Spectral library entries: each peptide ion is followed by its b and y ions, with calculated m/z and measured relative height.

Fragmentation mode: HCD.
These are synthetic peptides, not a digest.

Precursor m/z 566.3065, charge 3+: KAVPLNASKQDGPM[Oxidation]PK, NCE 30
x=200.14 y=70 <b2>
x=244.17 y=180 <y2>
x=299.21 y=290 <b3>
x=458.73 y=60 <y8 2+>
x=502.25 y=90 <y9 2+>
x=545.28 y=230 <y5>
x=576.82 y=70 <b11 2+>
x=660.30 y=150 <y6>
x=699.86 y=1000 <y13 2+>
x=749.39 y=210 <y14 2+>
x=784.91 y=270 <y15 2+>
x=788.36 y=110 <y7>
x=1003.49 y=60 <y9>

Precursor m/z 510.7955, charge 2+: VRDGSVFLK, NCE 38
x=147.11 y=586 <y1>
x=256.18 y=40 <b2>
x=260.20 y=242 <y2>
x=371.20 y=51 <b3>
x=407.27 y=51 <y3>
x=428.23 y=20 <b4>
x=515.26 y=303 <b5>
x=614.33 y=1000 <b6>
x=650.39 y=10 <y6>
x=761.39 y=849 <b7>
x=765.41 y=20 <y7>
x=874.48 y=91 <b8>

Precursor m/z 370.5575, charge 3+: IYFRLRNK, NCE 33
x=131.08 y=43 <y2 2+>
x=147.11 y=478 <y1>
x=261.16 y=217 <y2>
x=277.15 y=22 <b2>
x=347.21 y=87 <b5 2+>
x=417.26 y=696 <y3>
x=425.26 y=348 <b6 2+>
x=482.28 y=326 <b7 2+>
x=530.34 y=1000 <y4>
x=580.32 y=630 <b4>
x=693.41 y=196 <b5>

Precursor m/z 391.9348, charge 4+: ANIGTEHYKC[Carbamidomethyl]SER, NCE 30
x=175.12 y=200 <y1>
x=186.09 y=200 <b2>
x=276.12 y=30 <y4 2+>
x=304.16 y=40 <y2>
x=327.15 y=30 <y7 3+>
x=340.16 y=60 <y5 2+>
x=391.19 y=180 <y3>
x=403.85 y=100 <y9 3+>
x=421.69 y=100 <y6 2+>
x=422.86 y=150 <y10 3+>
x=490.22 y=510 <y7 2+>
x=551.22 y=350 <y4>
x=554.75 y=150 <y8 2+>
x=605.27 y=230 <y9 2+>
x=633.78 y=1000 <y10 2+>
x=679.32 y=300 <y5>
x=690.32 y=30 <y11 2+>
x=695.81 y=30 <b12 2+>
x=842.38 y=320 <y6>
x=979.44 y=60 <y7>

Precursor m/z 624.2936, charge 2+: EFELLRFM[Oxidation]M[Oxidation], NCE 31
x=166.05 y=350 <y1>
x=277.12 y=370 <b2>
x=313.09 y=240 <y2>
x=406.16 y=300 <b3>
x=421.72 y=70 <y6 2+>
x=460.16 y=200 <y3>
x=519.24 y=70 <b4>
x=616.26 y=780 <y4>
x=729.34 y=1000 <y5>
x=788.43 y=190 <b6>
x=842.43 y=610 <y6>
x=935.50 y=50 <b7>
x=971.47 y=560 <y7>
x=1082.53 y=90 <b8>

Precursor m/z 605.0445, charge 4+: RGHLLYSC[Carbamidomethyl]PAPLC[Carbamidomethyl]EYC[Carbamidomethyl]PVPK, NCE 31
x=147.11 y=70 <y1>
x=232.64 y=30 <b4 2+>
x=244.17 y=620 <y2>
x=289.18 y=60 <b5 2+>
x=329.83 y=10 <b8 3+>
x=343.23 y=20 <y3>
x=351.19 y=60 <b3>
x=362.18 y=40 <b9 3+>
x=370.71 y=250 <b6 2+>
x=382.19 y=10 <y6 2+>
x=385.86 y=40 <b10 3+>
x=414.23 y=170 <b7 2+>
x=418.21 y=40 <b11 3+>
x=440.29 y=220 <y4>
x=464.27 y=150 <b4>
x=494.25 y=1000 <b8 2+>
x=526.73 y=70 <y8 2+>
x=542.77 y=130 <b9 2+>
x=577.36 y=270 <b5>
x=578.29 y=470 <b10 2+>
x=600.32 y=170 <y5>
x=626.82 y=80 <b11 2+>
x=631.80 y=190 <y10 2+>
x=683.36 y=50 <b12 2+>
x=740.42 y=150 <b6>
x=763.38 y=280 <y6>
x=827.45 y=150 <b7>
x=827.90 y=60 <b14 2+>
x=892.42 y=260 <y7>
x=987.48 y=240 <b8>
x=1052.45 y=410 <y8>
x=1155.57 y=150 <b10>
x=1165.54 y=90 <y9>
x=1262.59 y=300 <y10>

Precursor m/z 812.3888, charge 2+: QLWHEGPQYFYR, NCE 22
x=242.15 y=143 <b2>
x=428.23 y=214 <b3>
x=565.29 y=143 <b4>
x=598.78 y=357 <y9 2+>
x=691.82 y=1000 <y10 2+>
x=694.33 y=357 <b5>
x=748.36 y=214 <y11 2+>
x=873.43 y=214 <y6>
x=930.45 y=786 <y7>
x=1059.49 y=500 <y8>
x=1196.55 y=500 <y9>

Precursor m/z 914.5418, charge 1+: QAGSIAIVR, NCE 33
x=175.12 y=1000 <y1>
x=274.19 y=80 <y2>
x=344.16 y=300 <b4>
x=457.24 y=150 <b5>
x=528.28 y=400 <b6>
x=571.39 y=130 <y5>
x=641.36 y=80 <b7>
x=715.45 y=190 <y7>

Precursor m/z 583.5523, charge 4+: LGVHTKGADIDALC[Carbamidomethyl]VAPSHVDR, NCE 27
x=171.11 y=34 <b2>
x=175.12 y=69 <y1>
x=263.64 y=46 <y4 2+>
x=347.50 y=11 <y9 3+>
x=355.68 y=345 <y6 2+>
x=382.72 y=23 <b8 2+>
x=385.20 y=34 <y10 3+>
x=389.21 y=46 <y3>
x=391.20 y=149 <y7 2+>
x=407.24 y=23 <b4>
x=431.24 y=34 <b13 3+>
x=440.24 y=138 <b9 2+>
x=440.74 y=103 <y8 2+>
x=484.58 y=46 <b14 3+>
x=484.91 y=46 <y13 3+>
x=496.78 y=80 <b10 2+>
x=517.60 y=23 <b15 3+>
x=520.75 y=207 <y9 2+>
x=523.26 y=11 <y14 3+>
x=526.27 y=69 <y4>
x=541.28 y=57 <b16 3+>
x=554.29 y=149 <b11 2+>
x=577.29 y=195 <y10 2+>
x=589.81 y=356 <b12 2+>
x=612.81 y=126 <y11 2+>
x=613.31 y=138 <y5>
x=636.38 y=11 <b6>
x=642.32 y=57 <y18 3+>
x=646.35 y=391 <b13 2+>
x=670.32 y=207 <y12 2+>
x=681.35 y=161 <b20 3+>
x=688.01 y=57 <y19 3+>
x=710.36 y=1000 <y6>
x=719.70 y=11 <b21 3+>
x=721.03 y=23 <y20 3+>
x=726.37 y=425 <b14 2+>
x=726.87 y=276 <y13 2+>
x=740.04 y=23 <y21 3+>
x=764.44 y=23 <b8>
x=775.90 y=149 <b15 2+>
x=781.40 y=287 <y7>
x=784.38 y=23 <y14 2+>
x=811.42 y=69 <b16 2+>
x=848.41 y=23 <y16 2+>
x=879.47 y=69 <b9>
x=880.46 y=103 <y8>
x=912.46 y=11 <y17 2+>
x=992.55 y=34 <b10>
x=1040.49 y=57 <y9>
x=1178.62 y=34 <b12>
x=1291.70 y=23 <b13>

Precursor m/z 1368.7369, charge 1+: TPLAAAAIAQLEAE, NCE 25
x=312.19 y=20 <b3>
x=383.23 y=60 <b4>
x=454.27 y=120 <b5>
x=461.22 y=20 <y4>
x=525.30 y=250 <b6>
x=589.28 y=40 <y5>
x=596.34 y=860 <b7>
x=660.32 y=30 <y6>
x=709.42 y=1000 <b8>
x=773.40 y=60 <y7>
x=780.46 y=540 <b9>
x=844.44 y=60 <y8>
x=908.52 y=620 <b10>
x=915.48 y=30 <y9>
x=986.52 y=20 <y10>
x=1021.60 y=630 <b11>
x=1057.55 y=10 <y11>
x=1150.65 y=410 <b12>
x=1221.68 y=210 <b13>

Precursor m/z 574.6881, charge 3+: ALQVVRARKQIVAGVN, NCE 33
x=133.06 y=893 <y1>
x=185.13 y=48 <b2>
x=232.13 y=48 <y2>
x=313.19 y=24 <b3>
x=575.86 y=24 <b10 2+>
x=632.40 y=36 <b11 2+>
x=681.94 y=119 <b12 2+>
x=717.46 y=167 <b13 2+>
x=738.46 y=12 <b7>
x=745.97 y=952 <b14 2+>
x=769.47 y=48 <y14 2+>
x=795.50 y=1000 <b15 2+>

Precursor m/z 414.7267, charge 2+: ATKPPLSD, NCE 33
x=134.04 y=310 <y1>
x=173.09 y=1000 <b2>
x=221.08 y=520 <y2>
x=301.19 y=50 <b3>
x=398.24 y=130 <b4>
x=431.21 y=170 <y4>
x=495.29 y=60 <b5>
x=528.27 y=940 <y5>
x=608.38 y=70 <b6>
x=656.36 y=230 <y6>
x=757.41 y=70 <y7>